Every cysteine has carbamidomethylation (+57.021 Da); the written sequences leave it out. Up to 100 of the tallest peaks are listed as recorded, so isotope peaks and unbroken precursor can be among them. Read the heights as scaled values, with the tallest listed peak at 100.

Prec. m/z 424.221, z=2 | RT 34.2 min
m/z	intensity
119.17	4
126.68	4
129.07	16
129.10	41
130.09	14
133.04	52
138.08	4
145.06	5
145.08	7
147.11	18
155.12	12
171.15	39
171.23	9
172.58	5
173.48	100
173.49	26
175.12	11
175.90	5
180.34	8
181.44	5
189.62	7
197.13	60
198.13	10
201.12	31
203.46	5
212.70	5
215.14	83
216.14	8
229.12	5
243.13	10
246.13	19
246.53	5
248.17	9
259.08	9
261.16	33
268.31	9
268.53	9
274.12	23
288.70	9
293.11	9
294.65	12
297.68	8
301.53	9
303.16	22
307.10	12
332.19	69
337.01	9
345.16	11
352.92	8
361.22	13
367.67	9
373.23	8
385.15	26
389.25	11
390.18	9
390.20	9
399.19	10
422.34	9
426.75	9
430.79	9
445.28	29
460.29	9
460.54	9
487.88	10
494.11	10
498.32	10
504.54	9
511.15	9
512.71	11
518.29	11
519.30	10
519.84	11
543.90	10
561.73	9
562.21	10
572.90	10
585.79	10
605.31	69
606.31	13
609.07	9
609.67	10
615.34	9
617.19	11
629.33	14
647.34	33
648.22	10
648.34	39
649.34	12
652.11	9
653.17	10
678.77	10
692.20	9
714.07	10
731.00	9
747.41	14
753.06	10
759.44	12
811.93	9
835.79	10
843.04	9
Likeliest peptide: EICLANK
How sure: probable, 95%
Elemental formula: C35H62N10O12S; Intensity explained: 32%; Bonds covered: 5 of 6; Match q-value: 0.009; Protein's organism: Chlamydomonas reinhardtii; Neutral mass: 846.427 Da; Order not shown by the fragments: E1-I2
Peak identities: 147.11 y1, 261.16 y2, 332.19 y3, 445.28 y4, 605.31 y5, 303.16 y5^2+, 243.13 b2, 129.10 y1-H2O, 130.09 y1-NH3, 385.15 b3-H2O, 215.14 a2, 345.16 CLA internal, 133.04 immonium C(cam), 216.14 a2 iso1, 606.31 y5 iso1

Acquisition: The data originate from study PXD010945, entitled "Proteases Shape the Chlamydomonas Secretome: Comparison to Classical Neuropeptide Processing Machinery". The sample was taken from Chlamydomonas reinhardtii. Conditions of this sample: material: soluble secretome of mating gametes; extract: SDS-PAGE gel slice, tryptic digest. Protein cleavage by trypsin. Spectra from Orbitrap Fusion, fragmentation method HCD.